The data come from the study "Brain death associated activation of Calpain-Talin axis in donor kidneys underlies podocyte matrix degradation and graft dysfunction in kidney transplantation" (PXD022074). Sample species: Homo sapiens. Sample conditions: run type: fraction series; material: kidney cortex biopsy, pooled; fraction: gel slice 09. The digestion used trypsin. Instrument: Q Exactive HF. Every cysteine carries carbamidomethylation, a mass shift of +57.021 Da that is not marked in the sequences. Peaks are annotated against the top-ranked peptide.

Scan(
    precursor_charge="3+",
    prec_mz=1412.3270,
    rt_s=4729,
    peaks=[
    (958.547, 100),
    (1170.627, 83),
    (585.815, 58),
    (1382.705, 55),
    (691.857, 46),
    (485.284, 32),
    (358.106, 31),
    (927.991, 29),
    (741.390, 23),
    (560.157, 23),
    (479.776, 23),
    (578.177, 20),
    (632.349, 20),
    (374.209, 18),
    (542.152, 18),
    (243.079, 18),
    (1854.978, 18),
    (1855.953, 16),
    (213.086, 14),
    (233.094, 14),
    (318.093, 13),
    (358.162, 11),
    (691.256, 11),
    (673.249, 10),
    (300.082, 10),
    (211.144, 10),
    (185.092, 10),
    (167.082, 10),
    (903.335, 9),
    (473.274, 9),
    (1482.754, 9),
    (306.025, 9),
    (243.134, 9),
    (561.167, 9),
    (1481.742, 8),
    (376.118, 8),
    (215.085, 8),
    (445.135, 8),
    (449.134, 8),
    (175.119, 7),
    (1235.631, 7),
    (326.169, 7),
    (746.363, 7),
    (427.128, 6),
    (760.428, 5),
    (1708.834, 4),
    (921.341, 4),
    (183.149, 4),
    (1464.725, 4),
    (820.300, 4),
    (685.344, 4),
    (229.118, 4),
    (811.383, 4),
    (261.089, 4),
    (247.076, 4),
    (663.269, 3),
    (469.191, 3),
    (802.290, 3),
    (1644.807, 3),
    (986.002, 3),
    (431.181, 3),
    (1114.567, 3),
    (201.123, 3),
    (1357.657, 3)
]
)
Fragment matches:
175.12 y(1) +R
485.28 y(4) +PVN
632.35 y(5) +F
958.55 y(8) +PTK
479.78 y(8)++
1170.63 y(10) +PD
585.82 y(10)++
1382.71 y(12) +PD
691.86 y(12)++
741.39 y(13)++ +V
1854.98 y(16) +PLY
927.99 y(16)++
261.09 b(2) +EM
376.12 b(3) +D
578.18 b(5) +SD
691.26 b(6) +I
820.30 b(7) +E
921.34 b(8) +T
1464.73 y(13)-NH3
243.08 b(2)-H2O
358.11 b(3)-H2O
445.14 b(4)-H2O
560.16 b(5)-H2O
673.25 b(6)-H2O
802.29 b(7)-H2O
903.34 b(8)-H2O
233.09 a(2)
663.27 a(6)
183.15 internal PL-CO
185.09 internal DP-CO
201.12 internal DI-CO
211.14 internal PL
213.09 internal DP
229.12 internal DI
243.13 internal IE
247.08 internal MD
300.08 internal DSD-H2O
318.09 internal DSD
326.17 internal DPL
358.16 internal DIE
374.21 internal PLY
449.13 internal MDSD
473.27 internal PLYV
Rank 1: EMDSDIETMQQTIEDLEVASDPLYVPDPDPTKFPVNR
Confidence: strong
Other candidates: none close
Precursor error: -0.4 ppm | Share of listed intensity explained: 85% | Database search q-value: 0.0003 | Organism: Homo sapiens